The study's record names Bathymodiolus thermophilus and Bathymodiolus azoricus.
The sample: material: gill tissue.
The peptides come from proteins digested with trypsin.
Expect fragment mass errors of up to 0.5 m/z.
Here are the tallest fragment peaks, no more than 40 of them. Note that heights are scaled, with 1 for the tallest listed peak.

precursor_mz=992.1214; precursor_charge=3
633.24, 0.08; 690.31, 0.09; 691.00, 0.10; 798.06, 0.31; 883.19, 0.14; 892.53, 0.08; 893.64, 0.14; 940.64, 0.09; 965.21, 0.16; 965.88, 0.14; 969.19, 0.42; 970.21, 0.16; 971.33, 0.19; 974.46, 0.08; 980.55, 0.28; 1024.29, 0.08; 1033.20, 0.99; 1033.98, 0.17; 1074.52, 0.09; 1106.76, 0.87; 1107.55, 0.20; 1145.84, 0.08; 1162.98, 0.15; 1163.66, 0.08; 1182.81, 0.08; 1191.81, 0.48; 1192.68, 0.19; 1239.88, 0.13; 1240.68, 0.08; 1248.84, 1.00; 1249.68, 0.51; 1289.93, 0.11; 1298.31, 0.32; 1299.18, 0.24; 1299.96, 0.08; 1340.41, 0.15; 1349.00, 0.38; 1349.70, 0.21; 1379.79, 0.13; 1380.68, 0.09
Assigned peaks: b6-NH3 at 633.24; y13^2+ at 690.31; y16^2+ at 798.06; y18^2+ at 883.19; b8-H2O at 892.53; y19^2+ at 940.64; y20^2+ at 969.19; y22^2+ at 1033.20; y10 at 1074.52; y23^2+ at 1106.76; y24^2+ at 1162.98; y25^2+ at 1191.81; y26^2+ at 1248.84; y27^2+ at 1298.31; y28^2+ at 1349.00; y13 at 1379.79
Proposed peptide: MM(+15.99)TVNGLFGAGDAVGGTPHAFSSGSFTEGR
Certainty: tentative
Other contenders: M(+15.99)MTVNGLFGAGDAVGGTPHAFSSGSFTEGR (speculative)
Too few site-determining ions to place the modification firmly.
Neutral mass: 2973.342 Da